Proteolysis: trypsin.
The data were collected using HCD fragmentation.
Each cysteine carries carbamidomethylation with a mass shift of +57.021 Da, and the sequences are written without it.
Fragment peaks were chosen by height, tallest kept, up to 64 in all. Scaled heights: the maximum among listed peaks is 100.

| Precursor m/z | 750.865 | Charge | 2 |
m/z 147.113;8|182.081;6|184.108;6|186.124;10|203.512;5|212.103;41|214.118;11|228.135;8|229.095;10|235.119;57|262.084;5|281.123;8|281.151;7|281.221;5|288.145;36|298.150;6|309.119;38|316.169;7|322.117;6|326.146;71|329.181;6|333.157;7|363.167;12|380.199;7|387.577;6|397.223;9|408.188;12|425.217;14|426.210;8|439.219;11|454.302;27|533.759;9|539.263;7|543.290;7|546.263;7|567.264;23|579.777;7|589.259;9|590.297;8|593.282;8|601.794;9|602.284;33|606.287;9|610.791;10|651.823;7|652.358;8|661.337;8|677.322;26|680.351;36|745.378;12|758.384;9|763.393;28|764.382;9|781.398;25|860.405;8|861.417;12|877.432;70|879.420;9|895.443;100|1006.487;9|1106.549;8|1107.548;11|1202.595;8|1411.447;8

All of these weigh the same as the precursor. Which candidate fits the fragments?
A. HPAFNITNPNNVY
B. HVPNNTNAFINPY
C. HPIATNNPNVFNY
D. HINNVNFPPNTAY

A

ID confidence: near certain, 99%
Labelled peaks: y1 at 182.081 | y2 at 281.151 | y5 at 606.287 | b2 at 235.119 | b5 at 567.264 | b6 at 680.351 | b7 at 781.398 | b8 at 895.443 | b10 at 1106.549 | b11^2 at 610.791 | y5-NH3 at 589.259 | b3-H2O at 288.145 | b7-H2O at 763.393 | b8-H2O at 877.432 | b8-H2O^2 at 439.219 | b11-H2O^2 at 601.794 | b11-NH3^2 at 602.284 | a6 at 652.358 | internal NP-CO at 184.108 | internal NV-CO at 186.124 | internal NP at 212.103 | internal NV at 214.118 | internal NI at 228.135 | internal NN at 229.095 | internal NPN at 326.146 | internal NIT at 329.181 | internal AFN at 333.157 | internal PNNV at 425.217 | internal PAFNI at 543.290 | b10+i at 1107.548